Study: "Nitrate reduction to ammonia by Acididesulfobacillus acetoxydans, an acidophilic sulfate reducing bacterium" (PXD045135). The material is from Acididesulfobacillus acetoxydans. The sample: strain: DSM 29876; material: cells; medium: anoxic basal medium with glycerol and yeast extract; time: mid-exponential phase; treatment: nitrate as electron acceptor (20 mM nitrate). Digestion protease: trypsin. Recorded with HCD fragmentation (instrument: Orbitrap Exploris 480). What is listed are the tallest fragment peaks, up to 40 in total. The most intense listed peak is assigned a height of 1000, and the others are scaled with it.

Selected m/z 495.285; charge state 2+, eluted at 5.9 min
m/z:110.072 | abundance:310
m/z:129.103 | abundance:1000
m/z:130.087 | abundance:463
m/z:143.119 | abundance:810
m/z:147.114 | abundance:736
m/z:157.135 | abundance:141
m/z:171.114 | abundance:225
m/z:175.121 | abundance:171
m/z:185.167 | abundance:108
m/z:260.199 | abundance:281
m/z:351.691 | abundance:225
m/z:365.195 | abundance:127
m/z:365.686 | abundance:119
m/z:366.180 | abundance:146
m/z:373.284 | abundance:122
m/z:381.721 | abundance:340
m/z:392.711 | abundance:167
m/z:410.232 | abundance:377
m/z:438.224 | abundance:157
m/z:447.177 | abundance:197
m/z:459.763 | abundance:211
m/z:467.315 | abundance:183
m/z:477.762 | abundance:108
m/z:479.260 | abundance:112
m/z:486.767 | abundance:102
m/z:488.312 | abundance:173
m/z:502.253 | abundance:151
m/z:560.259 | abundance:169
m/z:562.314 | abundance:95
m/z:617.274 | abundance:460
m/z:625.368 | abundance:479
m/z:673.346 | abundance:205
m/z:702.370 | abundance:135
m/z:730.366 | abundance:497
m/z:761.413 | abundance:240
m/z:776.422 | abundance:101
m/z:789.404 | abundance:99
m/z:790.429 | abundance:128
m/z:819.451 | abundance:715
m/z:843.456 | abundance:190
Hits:
1. AVGHHDILK	0.99
PTMs: none
Chemical formula: C44H72N14O12
Bond coverage: 8 of 8
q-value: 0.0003
From protein: Addiction module toxin, Txe/YoeB (DEACI_2882, A0A8S0W966)
Order not fixed by the main ion series: none
Fragment ions:
m/z:110.072 | abundance:310 | annotation:immonium H
m/z:129.103 | abundance:1000 | annotation:y1-H2O+
m/z:130.087 | abundance:463 | annotation:y1-NH3+
m/z:143.119 | abundance:810 | annotation:a2+
m/z:147.114 | abundance:736 | annotation:y1+
m/z:157.135 | abundance:141 | annotation:?
m/z:171.114 | abundance:225 | annotation:b2+
m/z:175.121 | abundance:171 | annotation:?
m/z:185.167 | abundance:108 | annotation:?
m/z:260.199 | abundance:281 | annotation:y2+
m/z:351.691 | abundance:225 | annotation:?
m/z:365.195 | abundance:127 | annotation:b4+
m/z:365.686 | abundance:119 | annotation:b7++
m/z:366.180 | abundance:146 | annotation:HDI internal
m/z:373.284 | abundance:122 | annotation:y3+
m/z:381.721 | abundance:340 | annotation:y6++
m/z:392.711 | abundance:167 | annotation:?
m/z:410.232 | abundance:377 | annotation:y7++
m/z:438.224 | abundance:157 | annotation:?
m/z:447.177 | abundance:197 | annotation:GHHD internal
m/z:459.763 | abundance:211 | annotation:y8++
m/z:467.315 | abundance:183 | annotation:?
m/z:477.762 | abundance:108 | annotation:?
m/z:479.260 | abundance:112 | annotation:HDIL internal
m/z:486.767 | abundance:102 | annotation:parent-NH3++
m/z:488.312 | abundance:173 | annotation:y4+
m/z:502.253 | abundance:151 | annotation:b5+
m/z:560.259 | abundance:169 | annotation:?
m/z:562.314 | abundance:95 | annotation:?
m/z:617.274 | abundance:460 | annotation:b6+
m/z:625.368 | abundance:479 | annotation:y5+
m/z:673.346 | abundance:205 | annotation:?
m/z:702.370 | abundance:135 | annotation:a7+
m/z:730.366 | abundance:497 | annotation:b7+
m/z:761.413 | abundance:240 | annotation:?
m/z:776.422 | abundance:101 | annotation:?
m/z:789.404 | abundance:99 | annotation:?
m/z:790.429 | abundance:128 | annotation:?
m/z:819.451 | abundance:715 | annotation:y7+
m/z:843.456 | abundance:190 | annotation:b8+